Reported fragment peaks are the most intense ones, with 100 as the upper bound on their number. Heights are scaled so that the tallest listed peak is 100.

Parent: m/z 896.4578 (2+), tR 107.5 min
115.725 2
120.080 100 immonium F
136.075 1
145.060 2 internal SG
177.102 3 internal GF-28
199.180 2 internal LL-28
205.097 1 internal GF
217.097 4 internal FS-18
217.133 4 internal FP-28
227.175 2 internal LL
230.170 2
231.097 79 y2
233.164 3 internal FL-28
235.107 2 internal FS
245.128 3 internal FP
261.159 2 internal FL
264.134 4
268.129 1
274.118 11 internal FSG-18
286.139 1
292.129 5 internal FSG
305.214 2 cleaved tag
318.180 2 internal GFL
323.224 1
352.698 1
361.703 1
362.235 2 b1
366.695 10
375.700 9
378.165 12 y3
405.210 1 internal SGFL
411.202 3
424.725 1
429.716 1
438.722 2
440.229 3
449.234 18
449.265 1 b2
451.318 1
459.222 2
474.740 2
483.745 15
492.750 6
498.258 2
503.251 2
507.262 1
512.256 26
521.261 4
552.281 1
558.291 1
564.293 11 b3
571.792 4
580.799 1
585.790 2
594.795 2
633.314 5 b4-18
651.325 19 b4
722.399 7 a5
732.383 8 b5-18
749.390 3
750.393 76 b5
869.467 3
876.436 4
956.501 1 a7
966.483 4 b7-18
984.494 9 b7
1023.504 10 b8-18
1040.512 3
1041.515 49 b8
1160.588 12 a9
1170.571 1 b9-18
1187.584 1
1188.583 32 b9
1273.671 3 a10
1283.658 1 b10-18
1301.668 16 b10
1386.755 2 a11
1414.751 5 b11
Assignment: [+304.2071]-GSDSVFSGFLLFPD (confidence 99%)
Calculated monoisotopic mass: 1790.9052 Da; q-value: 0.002; Source protein: Complement C1q subcomponent subunit C (C1QC, P02747); Residues: 232-245; Organism: Homo sapiens; Specificity: one end was not made by the enzyme

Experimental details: The sample analysed here came from Homo sapiens. The digest was prepared with trypsin. The measurements used Orbitrap Exploris 480 as the mass spectrometer and HCD for fragmentation.